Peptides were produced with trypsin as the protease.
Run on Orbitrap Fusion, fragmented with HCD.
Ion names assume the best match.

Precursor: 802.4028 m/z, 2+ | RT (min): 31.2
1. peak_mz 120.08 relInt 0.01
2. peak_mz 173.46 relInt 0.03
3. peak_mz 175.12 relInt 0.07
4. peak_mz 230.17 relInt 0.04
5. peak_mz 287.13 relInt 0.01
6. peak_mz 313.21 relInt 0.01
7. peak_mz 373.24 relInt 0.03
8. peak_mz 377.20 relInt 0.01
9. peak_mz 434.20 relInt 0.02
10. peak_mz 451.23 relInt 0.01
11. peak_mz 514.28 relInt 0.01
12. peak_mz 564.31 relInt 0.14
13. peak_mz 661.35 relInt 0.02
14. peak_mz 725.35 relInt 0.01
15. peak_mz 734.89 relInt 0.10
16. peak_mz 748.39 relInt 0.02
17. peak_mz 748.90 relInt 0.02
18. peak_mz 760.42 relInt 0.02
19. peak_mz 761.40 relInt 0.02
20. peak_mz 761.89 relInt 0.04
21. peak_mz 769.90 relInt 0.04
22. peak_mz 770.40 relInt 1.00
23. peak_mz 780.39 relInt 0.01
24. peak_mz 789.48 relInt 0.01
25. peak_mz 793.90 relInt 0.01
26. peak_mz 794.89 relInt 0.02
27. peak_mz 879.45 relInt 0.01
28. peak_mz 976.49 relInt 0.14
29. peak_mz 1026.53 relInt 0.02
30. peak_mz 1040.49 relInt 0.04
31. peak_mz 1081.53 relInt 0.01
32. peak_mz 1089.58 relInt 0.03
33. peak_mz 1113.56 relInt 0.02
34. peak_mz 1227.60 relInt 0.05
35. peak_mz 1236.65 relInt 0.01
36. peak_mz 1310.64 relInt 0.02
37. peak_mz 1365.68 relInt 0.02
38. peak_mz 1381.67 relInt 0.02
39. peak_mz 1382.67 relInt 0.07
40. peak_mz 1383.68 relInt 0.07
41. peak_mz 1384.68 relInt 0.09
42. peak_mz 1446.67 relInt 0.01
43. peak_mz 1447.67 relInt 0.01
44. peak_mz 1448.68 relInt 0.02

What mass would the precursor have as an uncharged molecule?
Computed: 1602.791 Da. Method: (m/z − 1.00728) × 2.

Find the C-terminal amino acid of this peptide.
The residue is arginine (R).

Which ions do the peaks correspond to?
120.08 [immonium F] | 175.12 [y1] | 230.17 [intact tag] | 287.13 [y2-NH3] | 377.20 [b1] | 434.20 [y3-NH3] | 451.23 [y3] | 514.28 [b3-CH4SO] | 564.31 [y4] | 661.35 [b4-CH4SO] | 725.35 [b4] | 760.42 [b5-CH4SO] | 770.40 [prec-CH4SO²⁺] | 780.39 [y6] | 879.45 [y7] | 976.49 [b7-CH4SO] | 1026.53 [y8] | 1040.49 [b7] | 1089.58 [b8-CH4SO] | 1113.56 [y9] | 1227.60 [y10] | 1236.65 [b9-CH4SO] | 1365.68 [b10-CH4SO]

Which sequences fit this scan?
(tmt)-M(ox)NSFVTDIFER
Probability: 99%

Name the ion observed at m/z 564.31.
Ion y4 is the peak at m/z 564.31: the last 4 residues (IFER), charge 1+.

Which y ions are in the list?
y1, y3, y4, y6, y7, y8, y9 and y10.

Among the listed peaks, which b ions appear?
b1, b4 and b7.

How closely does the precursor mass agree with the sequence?
A theoretical m/z of 802.4030 puts the error at -0.3 ppm.